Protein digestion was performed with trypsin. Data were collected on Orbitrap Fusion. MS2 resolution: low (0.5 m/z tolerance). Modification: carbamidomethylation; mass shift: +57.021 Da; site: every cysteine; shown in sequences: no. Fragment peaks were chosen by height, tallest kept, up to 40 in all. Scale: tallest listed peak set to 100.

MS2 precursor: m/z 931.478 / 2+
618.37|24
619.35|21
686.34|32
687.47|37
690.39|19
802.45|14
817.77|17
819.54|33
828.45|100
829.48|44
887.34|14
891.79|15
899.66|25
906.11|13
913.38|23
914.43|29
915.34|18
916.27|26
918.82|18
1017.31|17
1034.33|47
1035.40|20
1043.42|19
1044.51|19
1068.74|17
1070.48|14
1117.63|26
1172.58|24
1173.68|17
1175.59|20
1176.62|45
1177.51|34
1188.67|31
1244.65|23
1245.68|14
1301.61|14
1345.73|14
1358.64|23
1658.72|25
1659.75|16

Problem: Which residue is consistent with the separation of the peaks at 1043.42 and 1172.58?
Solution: The step is 129.16; glutamate (E) has residue mass 129.04 and matches it.

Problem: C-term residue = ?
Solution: Lysine, symbol K.

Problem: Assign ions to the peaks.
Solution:
618.37 → y6
828.45 → y8
1043.42 → y10
1172.58 → y11
1358.64 → y12
817.77 → y14 2+
690.39 → b5
819.54 → b6
906.11 → b7
1034.33 → b8
1244.65 → b10
1301.61 → b11
1658.72 → b14
802.45 → b6-NH3
1017.31 → b8-NH3
829.48 → y8 isotope
1035.40 → b8 isotope
1173.68 → y11 isotope
1245.68 → b10 isotope
1659.75 → b14 isotope

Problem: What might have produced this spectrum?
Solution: DIQFWESQPLGPFLGK, probability 99%

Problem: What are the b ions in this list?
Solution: b5, b6, b7, b8, b10, b11 and b14.

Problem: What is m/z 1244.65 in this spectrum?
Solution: m/z 1244.65 is labelled b10, which refers to the first 10 residues (DIQFWESQPL), charge 1+.

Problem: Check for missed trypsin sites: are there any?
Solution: It has none.

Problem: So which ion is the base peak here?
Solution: The signal at m/z 828.45 is annotated y8: the last 8 residues (PLGPFLGK), charge 1+.